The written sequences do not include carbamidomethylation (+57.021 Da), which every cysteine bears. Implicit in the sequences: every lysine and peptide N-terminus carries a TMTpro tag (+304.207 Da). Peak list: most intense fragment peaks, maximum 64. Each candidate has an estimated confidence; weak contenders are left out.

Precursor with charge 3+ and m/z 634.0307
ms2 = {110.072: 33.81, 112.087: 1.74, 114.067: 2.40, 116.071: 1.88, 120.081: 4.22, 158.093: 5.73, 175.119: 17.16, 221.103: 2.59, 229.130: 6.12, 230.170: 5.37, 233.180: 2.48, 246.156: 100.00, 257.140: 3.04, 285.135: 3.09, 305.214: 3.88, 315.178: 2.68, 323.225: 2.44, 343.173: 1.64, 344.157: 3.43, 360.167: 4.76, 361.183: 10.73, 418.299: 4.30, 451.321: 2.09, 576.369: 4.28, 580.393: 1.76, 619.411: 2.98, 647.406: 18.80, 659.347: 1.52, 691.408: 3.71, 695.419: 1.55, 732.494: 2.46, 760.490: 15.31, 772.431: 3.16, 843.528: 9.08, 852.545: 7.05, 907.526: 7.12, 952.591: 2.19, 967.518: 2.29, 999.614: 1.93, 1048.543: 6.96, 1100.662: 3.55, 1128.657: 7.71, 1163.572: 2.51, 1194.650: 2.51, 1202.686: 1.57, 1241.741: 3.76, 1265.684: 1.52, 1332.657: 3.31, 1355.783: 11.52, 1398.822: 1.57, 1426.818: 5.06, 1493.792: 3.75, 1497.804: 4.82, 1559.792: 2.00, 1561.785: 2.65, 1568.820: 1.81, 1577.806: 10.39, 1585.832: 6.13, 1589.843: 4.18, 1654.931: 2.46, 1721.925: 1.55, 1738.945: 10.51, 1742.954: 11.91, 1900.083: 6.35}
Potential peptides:
* KDFELNALN[Deamidated]AR (very strong)
Modified residues: deamidation on N9
Chemical formula: C72[13C]14H140N18[15N]4O25
Monoisotopic mass: 1899.0711 Da
Precursor error: -0.4 ppm
Share of listed intensity explained: 51%
Backbone bonds with an ion: 10 of 10
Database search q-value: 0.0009
Organism: Homo sapiens
Neutral mass: 1899.070 Da
Ion assignments: imm(R-NH3) (112.087), imm(F) (120.081), y1-NH3 (158.093), y1 (175.119), y2-NH3 (229.130), y2 (246.156), tag ion (305.214), y3-H2O (343.173), y3-NH3 (344.157), y3 (361.183), y6 (659.347), y7 (772.431), b2 (852.545), b3 (999.614), y9 (1048.543), a4 (1100.662), b4 (1128.657), y10 (1163.572), b5 (1241.741), b6 (1355.783), a7 (1398.822), b7 (1426.818), b9 (1654.931), prec (1900.083)

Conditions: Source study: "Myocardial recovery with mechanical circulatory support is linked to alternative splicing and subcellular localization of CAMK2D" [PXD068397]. Species: Homo sapiens. The protease used was trypsin. Mass spectrometer: Q Exactive HF-X. The software merged each recognised isotope cluster into one peak at charge 1.